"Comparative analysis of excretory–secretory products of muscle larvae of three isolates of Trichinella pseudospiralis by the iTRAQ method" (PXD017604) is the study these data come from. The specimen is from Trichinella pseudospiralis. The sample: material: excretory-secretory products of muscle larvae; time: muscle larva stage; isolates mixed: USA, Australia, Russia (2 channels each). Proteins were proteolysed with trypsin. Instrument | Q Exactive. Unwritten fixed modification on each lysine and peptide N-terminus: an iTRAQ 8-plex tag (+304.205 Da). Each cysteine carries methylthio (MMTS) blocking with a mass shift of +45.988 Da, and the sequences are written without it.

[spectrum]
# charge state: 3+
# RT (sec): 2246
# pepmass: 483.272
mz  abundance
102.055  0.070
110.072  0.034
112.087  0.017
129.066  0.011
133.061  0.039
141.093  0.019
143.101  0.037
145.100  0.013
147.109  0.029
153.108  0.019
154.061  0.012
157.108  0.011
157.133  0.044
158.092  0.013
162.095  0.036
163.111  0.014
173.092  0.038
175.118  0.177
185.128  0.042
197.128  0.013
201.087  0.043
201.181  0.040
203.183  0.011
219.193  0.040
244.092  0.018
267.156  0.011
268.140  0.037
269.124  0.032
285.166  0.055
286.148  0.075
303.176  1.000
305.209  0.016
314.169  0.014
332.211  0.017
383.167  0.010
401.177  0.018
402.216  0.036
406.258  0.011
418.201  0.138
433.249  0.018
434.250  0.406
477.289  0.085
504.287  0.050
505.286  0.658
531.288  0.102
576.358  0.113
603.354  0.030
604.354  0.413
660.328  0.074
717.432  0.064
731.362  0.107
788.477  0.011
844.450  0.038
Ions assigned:
  175.12 y1
  303.18 y2
  418.20 y3
  531.29 y4
  660.33 y5
  731.36 y6
  844.45 y7
  434.25 b1
  505.29 b2
  604.35 b3
  717.43 b4
  788.48 b5
  157.11 y1-H2O
  158.09 y1-NH3
  285.17 y2-H2O
  286.15 y2-NH3
  401.18 y3-NH3
  406.26 a1
  477.29 a2
  576.36 a3
  157.13 IA-CO internal
  173.09 AE-CO internal
  185.13 IA internal
  201.09 AE internal
  244.09 DQ internal
  314.17 IAE internal
  102.06 imm(E)
  112.09 imm(R-NH3)
  305.21 whole tag
What it could be:
  EAVIAELDQR (prob. 99%)
PTMs: only the fixed ones; Monoisotopic mass: 1446.7985 Da; Bond coverage: 9 of 9; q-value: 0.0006; Precursor neutral mass: 1446.794 Da